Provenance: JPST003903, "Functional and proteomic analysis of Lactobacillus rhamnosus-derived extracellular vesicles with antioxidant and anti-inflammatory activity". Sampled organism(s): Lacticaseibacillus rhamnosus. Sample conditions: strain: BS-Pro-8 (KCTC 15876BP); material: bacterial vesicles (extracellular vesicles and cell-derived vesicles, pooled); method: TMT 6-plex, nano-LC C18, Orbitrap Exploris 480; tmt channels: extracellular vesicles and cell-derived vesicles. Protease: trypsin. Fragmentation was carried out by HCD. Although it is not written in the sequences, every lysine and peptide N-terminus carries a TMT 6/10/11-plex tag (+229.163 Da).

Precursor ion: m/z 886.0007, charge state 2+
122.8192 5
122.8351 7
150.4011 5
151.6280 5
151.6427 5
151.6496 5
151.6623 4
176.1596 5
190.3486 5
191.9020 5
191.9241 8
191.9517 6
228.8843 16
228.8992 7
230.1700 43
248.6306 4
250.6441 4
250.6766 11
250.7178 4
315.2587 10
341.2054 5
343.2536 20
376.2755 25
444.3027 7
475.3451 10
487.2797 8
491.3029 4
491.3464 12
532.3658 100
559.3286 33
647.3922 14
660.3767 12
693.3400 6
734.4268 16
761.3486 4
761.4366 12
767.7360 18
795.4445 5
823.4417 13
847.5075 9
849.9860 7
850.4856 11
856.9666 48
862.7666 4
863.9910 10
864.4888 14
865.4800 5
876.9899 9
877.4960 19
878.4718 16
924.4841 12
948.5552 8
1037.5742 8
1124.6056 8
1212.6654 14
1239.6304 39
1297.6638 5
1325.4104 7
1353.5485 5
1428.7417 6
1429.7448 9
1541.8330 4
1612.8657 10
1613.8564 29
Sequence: LTDTYTLSN(deam)GVK
Probability correct: 0.99
Other possibilities: nothing close
Modified residues: deamidation on N9 | Chemical formula: C73[13C]8H133N15[15N]2O26 | Monoisotopic mass: 1769.9817 Da | Bonds covered: 11 of 11 | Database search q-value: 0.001 | Precursor neutral mass: 1769.987 Da
Peaks accounted for: 532.3658 y3, 230.1700 intact tag, 1239.6304 b9, 559.3286 b3, 376.2755 y1, 343.2536 b1, 877.4960 parent-H2O^2 13C, 734.4268 y5, 647.3922 y4, 1212.6654 y9, 823.4417 b5, 924.4841 b6, 660.3767 b4, 315.2587 a1, 475.3451 y2, 876.9899 parent-H2O^2, 1429.7448 y11 13C, 847.5075 y6, 1037.5742 b7, 1124.6056 b8, 948.5552 y7, 444.3027 b2, 1428.7417 y11, 795.4445 a5